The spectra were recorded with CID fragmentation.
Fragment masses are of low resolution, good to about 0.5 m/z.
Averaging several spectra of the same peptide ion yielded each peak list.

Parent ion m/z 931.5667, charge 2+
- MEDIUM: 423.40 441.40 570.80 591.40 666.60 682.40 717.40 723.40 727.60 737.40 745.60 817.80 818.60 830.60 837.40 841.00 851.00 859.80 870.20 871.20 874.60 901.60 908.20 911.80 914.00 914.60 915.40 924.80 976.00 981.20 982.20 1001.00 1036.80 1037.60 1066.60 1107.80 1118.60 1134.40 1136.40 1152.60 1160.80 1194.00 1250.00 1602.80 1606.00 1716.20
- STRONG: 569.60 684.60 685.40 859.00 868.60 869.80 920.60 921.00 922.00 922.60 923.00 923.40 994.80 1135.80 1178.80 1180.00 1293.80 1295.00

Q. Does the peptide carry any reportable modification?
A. No, none.

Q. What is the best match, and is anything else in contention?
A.
1) RWLLDALPAVGTPVIIK	confident, 99%

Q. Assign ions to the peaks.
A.
727.60 y7
994.80 y10
1107.80 y11
1178.80 y12
1293.80 y13
684.60 b5
868.60 b7
1036.80 b9
1135.80 b10
745.60 b14++
1716.20 b16
1160.80 y12-H2O
666.60 b5-H2O
737.40 b6-H2O
569.60 y5 or b4
923.00 parent-H2O++
685.40 b5 13C
1180.00 y12 13C
1295.00 y13 13C

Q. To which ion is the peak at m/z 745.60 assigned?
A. Ion b14++ is the peak at m/z 745.60: the first 14 residues (RWLLDALPAVGTPV), charge 2+.

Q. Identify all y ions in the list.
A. y7, y10, y11, y12 and y13.

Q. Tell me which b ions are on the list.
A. b5, b7, b9, b10, b14 and b16.